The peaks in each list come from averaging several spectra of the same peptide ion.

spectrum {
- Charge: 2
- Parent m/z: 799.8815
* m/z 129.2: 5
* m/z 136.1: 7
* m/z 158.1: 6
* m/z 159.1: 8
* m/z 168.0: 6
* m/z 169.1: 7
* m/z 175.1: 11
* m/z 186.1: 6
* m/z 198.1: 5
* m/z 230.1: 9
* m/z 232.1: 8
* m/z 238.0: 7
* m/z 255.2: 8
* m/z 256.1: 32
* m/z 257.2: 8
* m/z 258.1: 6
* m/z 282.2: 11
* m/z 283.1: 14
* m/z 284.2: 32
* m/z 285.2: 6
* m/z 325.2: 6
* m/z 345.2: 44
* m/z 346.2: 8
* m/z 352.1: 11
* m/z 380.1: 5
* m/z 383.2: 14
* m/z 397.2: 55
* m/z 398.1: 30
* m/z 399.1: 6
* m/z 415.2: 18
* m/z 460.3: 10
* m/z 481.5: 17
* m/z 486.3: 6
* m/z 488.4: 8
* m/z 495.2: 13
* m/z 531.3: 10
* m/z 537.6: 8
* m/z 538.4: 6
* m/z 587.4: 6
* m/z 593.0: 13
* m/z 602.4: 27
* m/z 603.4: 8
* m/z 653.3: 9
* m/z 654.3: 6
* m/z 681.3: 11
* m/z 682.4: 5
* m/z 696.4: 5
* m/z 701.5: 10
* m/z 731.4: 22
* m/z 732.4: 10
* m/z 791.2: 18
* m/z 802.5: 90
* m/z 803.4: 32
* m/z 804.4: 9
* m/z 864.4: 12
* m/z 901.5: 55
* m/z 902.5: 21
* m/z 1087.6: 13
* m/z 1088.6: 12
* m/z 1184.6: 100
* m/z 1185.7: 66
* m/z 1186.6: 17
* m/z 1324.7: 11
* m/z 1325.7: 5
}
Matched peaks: y(1) 175.1 | y(2) 232.1 | y(3) 345.2 | y(4) 460.3 | y(5) 531.3 | y(6) 602.4 | y(7) 731.4 | y(8) 802.5 | y(9) 901.5 | y(10) 1087.6 | y(11) 1184.6 | y(11)^2 593.0 | b(2) 186.1 | b(5) 415.2 | b(2)-H2O 168.0 | b(2)-NH3 169.1 | b(4)-H2O 282.2 | b(4)-NH3 283.1 | b(5)-H2O 397.2 | b(6)-NH3 495.2 | b(7)-NH3 681.3 | prec-H2O^2 791.2 | immonium W 159.1 | y(6) M+1 603.4 | b(7)-NH3 M+1 682.4 | y(7) M+1 732.4 | y(8) M+1 803.4 | y(9) M+1 902.5 | y(11) M+1 1185.7
Leading candidate: QGGGDPWVAEAADLGR
Confidence in the match: 0.99

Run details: Source species: Zea mays. Ion dissociation was performed by HCD. Fragment m/z values are accurate only to about 0.5.